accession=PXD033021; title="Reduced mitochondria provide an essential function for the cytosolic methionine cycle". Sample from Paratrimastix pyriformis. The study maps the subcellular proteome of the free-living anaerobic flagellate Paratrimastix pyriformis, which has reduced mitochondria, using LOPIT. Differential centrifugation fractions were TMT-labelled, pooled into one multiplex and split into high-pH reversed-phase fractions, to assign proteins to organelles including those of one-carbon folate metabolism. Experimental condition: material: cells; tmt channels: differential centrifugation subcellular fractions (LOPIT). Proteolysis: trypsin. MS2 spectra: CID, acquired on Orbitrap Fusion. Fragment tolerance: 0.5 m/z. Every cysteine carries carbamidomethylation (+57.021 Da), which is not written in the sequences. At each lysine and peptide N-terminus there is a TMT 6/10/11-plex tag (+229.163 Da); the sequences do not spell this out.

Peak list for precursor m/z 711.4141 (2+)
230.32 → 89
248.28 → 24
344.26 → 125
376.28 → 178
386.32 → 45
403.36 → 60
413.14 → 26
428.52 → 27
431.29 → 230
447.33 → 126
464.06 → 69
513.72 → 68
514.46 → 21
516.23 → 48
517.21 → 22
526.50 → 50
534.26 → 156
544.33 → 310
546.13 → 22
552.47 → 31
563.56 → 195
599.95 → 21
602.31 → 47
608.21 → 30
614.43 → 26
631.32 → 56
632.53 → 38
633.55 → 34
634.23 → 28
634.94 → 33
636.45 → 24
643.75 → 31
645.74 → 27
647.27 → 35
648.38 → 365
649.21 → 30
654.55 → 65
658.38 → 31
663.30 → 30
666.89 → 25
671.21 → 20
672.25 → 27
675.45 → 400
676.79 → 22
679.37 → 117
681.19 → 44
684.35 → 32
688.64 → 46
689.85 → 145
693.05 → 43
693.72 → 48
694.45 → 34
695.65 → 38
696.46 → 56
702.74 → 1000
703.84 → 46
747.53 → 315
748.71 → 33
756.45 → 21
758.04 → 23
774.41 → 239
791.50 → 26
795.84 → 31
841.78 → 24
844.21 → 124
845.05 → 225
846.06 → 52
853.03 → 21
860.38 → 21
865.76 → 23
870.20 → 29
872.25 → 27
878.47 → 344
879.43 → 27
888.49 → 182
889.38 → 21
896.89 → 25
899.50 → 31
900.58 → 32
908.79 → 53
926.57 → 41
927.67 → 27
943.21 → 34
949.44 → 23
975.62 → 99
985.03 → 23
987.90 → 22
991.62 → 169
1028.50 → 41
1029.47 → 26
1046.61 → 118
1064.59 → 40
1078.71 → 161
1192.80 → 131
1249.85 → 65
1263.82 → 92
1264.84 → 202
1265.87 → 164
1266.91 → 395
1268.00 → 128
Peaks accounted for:
b1	344.26
y1	376.28
a2	403.36
b2	431.29
y2	447.33
y3	534.26
b3	544.33
y4	648.38
y4+i	649.21
b4-17	658.38
b4	675.45
precursor-18^2	702.74
y5	747.53
y5+i	748.71
b5-18	756.45
b5	774.41
y6	878.47
y6+i	879.43
b6	888.49
b6+i	889.38
b7	975.62
y7	991.62
b8-18	1028.50
b8	1046.61
y8	1078.71
Assignment: NSLMVNSAK (0.99)
Molecular formula: C55[13C]8H110N14[15N]2O18S
Calculated mass: 1420.8114 Da
Precursor mass error: +1.6 ppm
Explained intensity: 53%
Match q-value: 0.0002
From protein: Dynein heavy chain 1 (PAPYR_1981, A0ABQ8UXC6)
Position in protein: 3560-3568